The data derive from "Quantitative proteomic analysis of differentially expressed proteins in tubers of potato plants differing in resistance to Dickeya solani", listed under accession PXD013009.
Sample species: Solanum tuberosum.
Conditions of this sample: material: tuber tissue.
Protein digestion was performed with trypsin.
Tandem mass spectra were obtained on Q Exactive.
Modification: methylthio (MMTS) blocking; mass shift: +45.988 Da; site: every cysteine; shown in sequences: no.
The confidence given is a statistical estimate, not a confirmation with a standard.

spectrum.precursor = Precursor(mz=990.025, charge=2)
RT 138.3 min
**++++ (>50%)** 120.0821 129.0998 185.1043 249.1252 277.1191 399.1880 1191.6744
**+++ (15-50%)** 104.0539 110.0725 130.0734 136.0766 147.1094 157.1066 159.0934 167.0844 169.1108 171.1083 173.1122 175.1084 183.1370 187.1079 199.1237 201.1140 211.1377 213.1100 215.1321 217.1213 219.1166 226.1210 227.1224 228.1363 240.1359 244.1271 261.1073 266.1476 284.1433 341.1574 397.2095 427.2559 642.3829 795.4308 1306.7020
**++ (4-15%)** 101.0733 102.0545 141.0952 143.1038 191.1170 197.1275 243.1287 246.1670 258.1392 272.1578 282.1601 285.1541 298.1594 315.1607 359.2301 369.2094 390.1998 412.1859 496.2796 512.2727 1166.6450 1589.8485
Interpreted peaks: immonium E (102.0545), immonium F (120.0821), immonium Y (136.0766), a2 (249.1252), b2 (277.1191), b3 (390.1998), int(PSVD) (399.1880), y14^2 (795.4308), y10 (1191.6744), y11 (1306.7020), y14 (1589.8485)
Leading candidate: FELPSVDPSTTLLQYLR
Match confidence: probable
Could also be: none
Elemental formula: C91H143N21O28
Backbone bonds with an ion: 4 of 16
From protein: Aldehyde oxidase (KY290_009398, A0ABQ7WB72)
Location: 19-35
Precursor neutral mass: 1978.035 Da